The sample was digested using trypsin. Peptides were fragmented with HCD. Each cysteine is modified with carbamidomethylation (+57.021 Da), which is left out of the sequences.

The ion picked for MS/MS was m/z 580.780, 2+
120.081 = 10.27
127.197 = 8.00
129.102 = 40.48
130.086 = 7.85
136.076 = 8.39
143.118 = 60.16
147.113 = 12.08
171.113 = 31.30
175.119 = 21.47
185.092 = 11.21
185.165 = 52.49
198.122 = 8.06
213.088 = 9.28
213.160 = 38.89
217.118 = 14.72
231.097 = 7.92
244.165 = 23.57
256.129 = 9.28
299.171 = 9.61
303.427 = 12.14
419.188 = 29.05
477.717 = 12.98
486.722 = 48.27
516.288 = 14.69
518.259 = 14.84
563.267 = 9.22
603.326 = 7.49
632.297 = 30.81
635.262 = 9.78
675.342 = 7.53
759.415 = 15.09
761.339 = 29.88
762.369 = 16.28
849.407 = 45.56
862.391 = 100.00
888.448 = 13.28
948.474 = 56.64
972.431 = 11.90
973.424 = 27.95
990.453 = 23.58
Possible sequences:
  GLQTENVRDE 99%
PTMs: none
Molecular formula: C46H77N15O20
Bonds covered: 6 of 9
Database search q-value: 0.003
Interpreted peaks: 862.391: y7, 143.118: a2, 486.722: y8-H2O²⁺, 171.113: b2, 632.297: y5, 761.339: y6, 419.188: y3, 973.424: y8-NH3, 990.453: y8, 518.259: y4, 972.431: y8-H2O, 299.171: b3, 213.088: int(TE-H2O), 231.097: int(TE)